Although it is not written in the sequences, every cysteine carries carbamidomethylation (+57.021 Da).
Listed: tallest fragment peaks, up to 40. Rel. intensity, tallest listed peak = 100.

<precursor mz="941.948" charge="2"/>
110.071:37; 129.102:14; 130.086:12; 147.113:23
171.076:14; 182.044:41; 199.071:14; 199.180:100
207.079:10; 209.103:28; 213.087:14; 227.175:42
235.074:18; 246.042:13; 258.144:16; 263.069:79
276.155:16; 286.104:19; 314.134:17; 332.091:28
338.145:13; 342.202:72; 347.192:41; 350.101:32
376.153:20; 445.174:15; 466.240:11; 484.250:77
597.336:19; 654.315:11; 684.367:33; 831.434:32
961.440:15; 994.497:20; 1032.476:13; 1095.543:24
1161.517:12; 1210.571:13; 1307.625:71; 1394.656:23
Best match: LLDM[Oxidation]SPDTYFSLHAEK
Match confidence: 99%
Mods: oxidation on M4; Molecular formula: C84H127N19O28S; Theoretical neutral mass: 1881.8819 Da; Intensity explained: 86%; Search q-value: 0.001
Assigned peaks: {"y1": 147.113, "y2": 276.155, "y3": 347.192, "y4": 484.250, "y5": 597.336, "y6": 684.367, "y7": 831.434, "y8": 994.497, "y9": 1095.543, "y10": 1210.571, "y11": 1307.625, "y11^2+": 654.315, "y12": 1394.656, "b2": 227.175, "b3": 342.202, "y1-H2O": 129.102, "y1-NH3": 130.086, "y2-H2O": 258.144, "y4-H2O": 466.240, "a2": 199.180, "int(M[Oxidation]S-CO)": 207.079, "int(HA)": 209.103, "int(PD)": 213.087, "int(M[Oxidation]S)": 235.074, "int(DM[Oxidation])": 263.069, "int(PDT)": 314.134, "int(DM[Oxidation]S-H2O)": 332.091, "int(HAE)": 338.145, "int(DM[Oxidation]S)": 350.101, "int(LDM[Oxidation])": 376.153, "Imm-H": 110.071}

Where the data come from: The peptides come from proteins digested with trypsin. The measurements were made on Q Exactive.